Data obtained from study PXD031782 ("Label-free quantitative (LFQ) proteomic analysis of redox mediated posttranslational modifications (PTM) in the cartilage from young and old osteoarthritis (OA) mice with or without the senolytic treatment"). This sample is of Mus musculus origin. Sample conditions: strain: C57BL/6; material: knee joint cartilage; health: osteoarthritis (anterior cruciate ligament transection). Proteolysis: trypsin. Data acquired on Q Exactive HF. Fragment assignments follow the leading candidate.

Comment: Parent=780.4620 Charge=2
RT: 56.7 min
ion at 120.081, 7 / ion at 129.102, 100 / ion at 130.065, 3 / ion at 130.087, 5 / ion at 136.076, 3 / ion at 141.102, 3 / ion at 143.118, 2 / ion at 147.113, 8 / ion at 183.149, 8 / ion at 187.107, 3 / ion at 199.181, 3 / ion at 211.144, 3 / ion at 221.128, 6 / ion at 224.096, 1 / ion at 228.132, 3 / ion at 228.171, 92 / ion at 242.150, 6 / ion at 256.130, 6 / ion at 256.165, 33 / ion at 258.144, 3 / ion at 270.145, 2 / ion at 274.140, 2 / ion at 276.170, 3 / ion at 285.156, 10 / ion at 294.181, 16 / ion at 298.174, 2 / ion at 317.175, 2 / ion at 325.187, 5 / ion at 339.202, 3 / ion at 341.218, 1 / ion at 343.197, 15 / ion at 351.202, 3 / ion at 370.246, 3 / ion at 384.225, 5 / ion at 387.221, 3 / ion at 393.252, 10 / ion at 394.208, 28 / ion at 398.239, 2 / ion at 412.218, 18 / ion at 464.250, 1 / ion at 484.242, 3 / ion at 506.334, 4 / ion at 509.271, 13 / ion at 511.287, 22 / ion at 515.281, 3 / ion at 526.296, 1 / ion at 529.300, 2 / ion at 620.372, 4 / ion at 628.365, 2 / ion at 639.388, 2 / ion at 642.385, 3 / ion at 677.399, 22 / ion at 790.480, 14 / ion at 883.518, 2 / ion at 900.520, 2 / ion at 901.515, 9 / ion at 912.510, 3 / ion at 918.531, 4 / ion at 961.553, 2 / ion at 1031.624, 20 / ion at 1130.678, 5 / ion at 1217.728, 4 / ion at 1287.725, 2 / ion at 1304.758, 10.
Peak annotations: 147.11 -> y1 +K, 294.18 -> y2 +F, 393.25 -> y3 +V, 506.33 -> y4 +I, 620.37 -> y5 +N, 677.40 -> y6 +G, 790.48 -> y7 +L, 918.53 -> y8 +Q, 1031.62 -> y9 +L, 1130.68 -> y10 +V, 1217.73 -> y11 +S, 1304.76 -> y12 +S, 256.17 -> b2 +[Carbamidomethyl]-VV, 343.20 -> b3 +S, 529.30 -> b5 +SV, 642.39 -> b6 +L, 883.52 -> b8 +QL, 130.09 -> y1-NH3, 276.17 -> y2-H2O, 901.52 -> y8-NH3, 1287.73 -> y12-NH3, 325.19 -> b3-H2O, 412.22 -> b4-H2O, 511.29 -> b5-H2O, 129.10 -> a1, 228.17 -> a2, 187.11 -> int(VS), 228.13 -> int(NI), 242.15 -> int(LQ), 256.13 -> int(VSS-H2O), 274.14 -> int(VSS), 285.16 -> int(LGN), 341.22 -> int(VLQ), 384.23 -> int(GNIV), 387.22 -> int(SSVL), 398.24 -> int(LGNI), 120.08 -> F immonium
Possible sequences:
- [Carbamidomethyl]-VVSSVLQLGNIVFK - 70%
- another sequence or form - 30%
Measured neutral mass: 1558.909 Da